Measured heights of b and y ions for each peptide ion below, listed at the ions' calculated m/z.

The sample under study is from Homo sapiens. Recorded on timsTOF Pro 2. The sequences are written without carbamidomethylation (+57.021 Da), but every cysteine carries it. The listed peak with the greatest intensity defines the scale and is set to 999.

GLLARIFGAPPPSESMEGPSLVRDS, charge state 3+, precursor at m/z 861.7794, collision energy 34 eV
842.896 [999] y16²⁺
703.893 [667] b14²⁺
877.451 [633] b17²⁺
899.546 [602] b9
547.329 [567] b11²⁺
476.246 [559] y4
830.437 [541] y8
450.277 [528] b9²⁺
595.856 [523] b12²⁺
498.803 [484] b10²⁺
773.415 [484] y7
878.415 [471] y17²⁺
1054.546 [467] b21²⁺
905.961 [414] b18²⁺
589.280 [410] y11²⁺
1104.080 [380] b22²⁺
624.419 [345] b6
747.409 [331] b15²⁺
996.599 [323] b10
377.178 [314] y3
589.330 [257] y5
1490.679 [253] y14
794.370 [227] y15²⁺
1177.552 [214] y11
771.488 [209] b7
1207.113 [205] y23²⁺
959.479 [161] y9
1493.811 [140] b15
1393.626 [92] y13

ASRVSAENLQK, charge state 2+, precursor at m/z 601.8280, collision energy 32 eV
815.401 [999] b8
275.171 [632] y2
502.298 [610] y4
414.246 [587] b4
789.410 [547] y7
631.341 [485] y5
388.255 [463] y3
701.358 [327] b7
1056.543 [316] b10
928.485 [237] b9

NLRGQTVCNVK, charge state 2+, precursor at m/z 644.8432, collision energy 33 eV
769.432 [999] b7
670.363 [774] b6
1043.505 [612] b9
1142.573 [435] b10
929.462 [177] b8

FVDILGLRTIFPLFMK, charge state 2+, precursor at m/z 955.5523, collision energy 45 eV
635.359 [999] y5
425.222 [968] y3
1485.883 [709] b13
362.171 [633] b3
1275.746 [557] b11
538.306 [503] y4
782.427 [435] y6
1128.678 [420] b10
1322.765 [359] y11
1632.951 [282] b14
1435.849 [259] y12
475.255 [183] b4

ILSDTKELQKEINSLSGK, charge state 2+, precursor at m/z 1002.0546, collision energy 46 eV
847.452 [999] y8
787.420 [934] b7
605.325 [878] y6
530.282 [821] b5
491.282 [598] y5
1345.732 [486] y12